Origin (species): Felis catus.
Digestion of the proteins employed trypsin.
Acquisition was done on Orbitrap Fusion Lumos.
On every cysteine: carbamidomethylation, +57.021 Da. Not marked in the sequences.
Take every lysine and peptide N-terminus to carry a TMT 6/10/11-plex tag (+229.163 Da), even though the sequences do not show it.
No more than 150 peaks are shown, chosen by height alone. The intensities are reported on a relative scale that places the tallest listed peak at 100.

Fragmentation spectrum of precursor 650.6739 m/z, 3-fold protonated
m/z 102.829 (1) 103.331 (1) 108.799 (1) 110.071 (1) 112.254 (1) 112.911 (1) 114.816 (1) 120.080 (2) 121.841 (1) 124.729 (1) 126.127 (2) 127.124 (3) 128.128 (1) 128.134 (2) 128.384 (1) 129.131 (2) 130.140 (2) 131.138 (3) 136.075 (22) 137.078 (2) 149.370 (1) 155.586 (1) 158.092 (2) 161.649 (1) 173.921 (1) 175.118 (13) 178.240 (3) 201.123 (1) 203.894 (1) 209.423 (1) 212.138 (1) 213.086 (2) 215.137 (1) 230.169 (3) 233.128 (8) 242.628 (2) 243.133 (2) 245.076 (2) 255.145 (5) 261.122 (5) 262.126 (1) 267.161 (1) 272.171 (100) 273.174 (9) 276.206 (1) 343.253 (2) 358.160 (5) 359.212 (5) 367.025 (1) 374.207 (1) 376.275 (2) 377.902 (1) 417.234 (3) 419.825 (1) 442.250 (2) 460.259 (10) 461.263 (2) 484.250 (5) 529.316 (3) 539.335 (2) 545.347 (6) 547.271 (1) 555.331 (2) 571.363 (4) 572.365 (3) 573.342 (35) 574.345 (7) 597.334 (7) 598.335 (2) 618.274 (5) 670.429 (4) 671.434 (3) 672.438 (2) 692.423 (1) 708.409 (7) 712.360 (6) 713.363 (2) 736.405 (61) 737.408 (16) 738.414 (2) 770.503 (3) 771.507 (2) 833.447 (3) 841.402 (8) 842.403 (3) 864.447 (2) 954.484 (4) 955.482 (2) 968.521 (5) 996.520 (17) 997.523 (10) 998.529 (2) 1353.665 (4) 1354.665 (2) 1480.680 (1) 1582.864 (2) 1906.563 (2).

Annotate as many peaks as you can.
{"175.118": "y1 +R", "272.171": "y2 +P", "484.250": "y4 +PD", "242.628": "y4^2+", "597.334": "y5 +I", "712.360": "y6 +D", "841.402": "y7 +E", "954.484": "y8 +L", "359.212": "b1 +E", "460.259": "b2 +T", "573.342": "b3 +I", "736.405": "b4 +Y", "996.520": "b6 +PY", "1353.665": "b9 +LED", "158.092": "y1-NH3", "255.145": "y2-NH3", "442.250": "b2-H2O", "555.331": "b3-H2O", "545.347": "a3", "708.409": "a4", "968.521": "a6", "213.086": "internal PD", "215.137": "internal TI", "233.128": "internal YP-CO", "243.133": "internal LE", "245.076": "internal ED", "261.122": "internal YP", "358.160": "internal LED", "374.207": "internal IYP", "618.274": "internal PYLED", "136.075": "immonium Y", "230.169": "cleaved tag", "126.127": "tag reporter", "127.124": "tag reporter", "128.128": "tag reporter", "128.134": "tag reporter", "129.131": "tag reporter", "130.140": "tag reporter", "131.138": "tag reporter", "137.078": "immonium Y 13C", "262.126": "internal YP 13C", "273.174": "y2 13C", "461.263": "b2 13C", "574.345": "b3 13C", "598.335": "y5 13C", "713.363": "y6 13C", "737.408": "b4 13C", "738.414": "b4 13C2", "842.403": "y7 13C", "955.482": "y8 13C", "997.523": "b6 13C", "998.529": "b6 13C2", "1354.665": "b9 13C"}

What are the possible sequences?
ETIYPYLEDIPDPR
Confidence: almost certain, 99%

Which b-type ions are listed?
b1, b2, b3, b4, b6 and b9.

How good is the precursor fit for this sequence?
Calculated m/z: 650.6734; error: +0.7 ppm.